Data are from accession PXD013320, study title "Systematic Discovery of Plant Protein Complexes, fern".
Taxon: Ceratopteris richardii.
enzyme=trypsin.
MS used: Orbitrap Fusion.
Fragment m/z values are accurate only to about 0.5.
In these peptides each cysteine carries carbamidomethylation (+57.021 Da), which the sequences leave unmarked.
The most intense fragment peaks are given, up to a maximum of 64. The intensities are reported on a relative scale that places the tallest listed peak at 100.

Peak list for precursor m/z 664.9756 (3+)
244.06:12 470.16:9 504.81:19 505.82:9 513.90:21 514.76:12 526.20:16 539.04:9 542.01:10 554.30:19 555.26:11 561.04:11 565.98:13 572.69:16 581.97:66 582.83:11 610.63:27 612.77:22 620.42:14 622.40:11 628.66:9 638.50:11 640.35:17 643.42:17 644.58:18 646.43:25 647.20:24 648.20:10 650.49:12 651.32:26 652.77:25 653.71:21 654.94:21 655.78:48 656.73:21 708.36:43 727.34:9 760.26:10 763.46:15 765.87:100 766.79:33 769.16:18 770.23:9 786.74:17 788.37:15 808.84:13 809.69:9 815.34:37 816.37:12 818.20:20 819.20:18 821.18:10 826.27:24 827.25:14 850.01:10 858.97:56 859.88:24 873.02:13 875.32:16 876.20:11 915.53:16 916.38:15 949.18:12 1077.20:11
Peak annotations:
- 244.06: y2
- 526.20: y5
- 640.35: y6
- 643.42: y11^2+
- 708.36: b6
- 612.77: b10^2+
- 875.32: b15^2+
Leading candidate: DPNAYM(ox)LQQFENPANPK
Certainty: fairly confident, 90%
Mods: oxidation on M6 | Chemical formula: C87H129N23O29S | Theoretical neutral mass: 1991.9047 Da | Precursor error: +0.1 ppm | Matched intensity: 11% | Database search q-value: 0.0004 | Taxon: Ceratopteris richardii | Order taken from the database: D1-M6, L7-F10, P13-N15, P16-K17